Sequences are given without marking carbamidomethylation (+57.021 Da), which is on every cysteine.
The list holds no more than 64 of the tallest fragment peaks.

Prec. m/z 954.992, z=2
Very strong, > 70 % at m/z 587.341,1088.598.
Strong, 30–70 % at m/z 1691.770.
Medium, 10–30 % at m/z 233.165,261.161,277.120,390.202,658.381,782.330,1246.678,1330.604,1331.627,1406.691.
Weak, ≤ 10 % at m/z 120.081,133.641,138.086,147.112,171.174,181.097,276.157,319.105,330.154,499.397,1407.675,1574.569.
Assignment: LFELCGTPGYLAPETLK (very strong)
Mods: only the fixed ones; Formula: C88H137N19O26S; Matched intensity: 75%; Cleavages seen: 8 of 16; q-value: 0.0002
Fragment assignments: 147.112 -> y(1), 587.341 -> y(5), 658.381 -> y(6), 1088.598 -> y(10), 1246.678 -> y(12), 1406.691 -> y(13), 261.161 -> b(2), 390.202 -> b(3), 233.165 -> a(2), 277.120 -> internal-FE, 319.105 -> internal-CGT, 120.081 -> imm. F

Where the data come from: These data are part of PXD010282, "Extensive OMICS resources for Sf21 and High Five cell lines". The study covers Spodoptera frugiperda and Trichoplusia ni. Recorded for this sample: strain: High Five; material: cells; extract: tryptic peptides, high pH reversed-phase prefractionated; method: MaxQuant Andromeda peak list, HCD FTMS. The proteins were cleaved with trypsin. Fragments with a clear isotope pattern were recalculated as singly charged ions.